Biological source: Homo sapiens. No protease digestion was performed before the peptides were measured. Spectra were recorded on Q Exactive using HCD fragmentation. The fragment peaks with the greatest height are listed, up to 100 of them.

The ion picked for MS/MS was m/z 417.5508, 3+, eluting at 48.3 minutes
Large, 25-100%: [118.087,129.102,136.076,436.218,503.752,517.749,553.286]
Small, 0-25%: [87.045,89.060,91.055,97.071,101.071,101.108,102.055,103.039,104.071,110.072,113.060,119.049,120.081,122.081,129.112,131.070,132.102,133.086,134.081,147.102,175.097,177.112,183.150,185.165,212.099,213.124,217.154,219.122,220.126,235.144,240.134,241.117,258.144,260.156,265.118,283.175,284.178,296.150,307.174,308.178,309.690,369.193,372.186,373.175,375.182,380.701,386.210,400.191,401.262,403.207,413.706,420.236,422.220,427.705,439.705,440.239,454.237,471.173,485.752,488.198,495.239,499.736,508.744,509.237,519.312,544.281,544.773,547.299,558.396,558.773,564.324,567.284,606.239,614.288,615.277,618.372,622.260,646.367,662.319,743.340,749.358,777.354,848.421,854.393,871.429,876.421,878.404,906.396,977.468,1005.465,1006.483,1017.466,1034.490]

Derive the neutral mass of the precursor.
In daltons, 1249.631, from (m/z − 1.00728) × 3.

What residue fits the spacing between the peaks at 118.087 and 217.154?
A difference of 99.067 is observed; it matches valine (V), residue mass 99.068.

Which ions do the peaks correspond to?
101.071 -> imm(Q) | 101.108 -> a1 | 102.055 -> imm(E) | 118.087 -> y1 | 129.112 -> imm(R) | 136.076 -> imm(Y) | 217.154 -> y2 | 240.134 -> b2-H2O | 241.117 -> b2-NH3 | 258.144 -> b2 | 372.186 -> b6(2+) | 373.175 -> b3 | 427.705 -> b7-NH3(2+) | 436.218 -> b7(2+) | 471.173 -> b4-NH3 | 488.198 -> b4 | 508.744 -> b8-H2O(2+) | 509.237 -> b8-NH3(2+) | 517.749 -> b8(2+) | 547.299 -> VRQY internal | 558.773 -> b9-NH3(2+) | 567.284 -> b9(2+) | 854.393 -> b7-NH3 | 871.429 -> b7 | 1017.466 -> b8-NH3 | 1034.490 -> b8

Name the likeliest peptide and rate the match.
* KEDDVRQYVV (99%)

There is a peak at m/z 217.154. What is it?
m/z 217.154 corresponds to y2, i.e. the last 2 residues (VV), charge 1+.

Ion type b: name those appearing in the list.
b2, b3, b4, b6, b7, b8 and b9.

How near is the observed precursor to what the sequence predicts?
A theoretical m/z of 417.5507 puts the error at +0.2 ppm.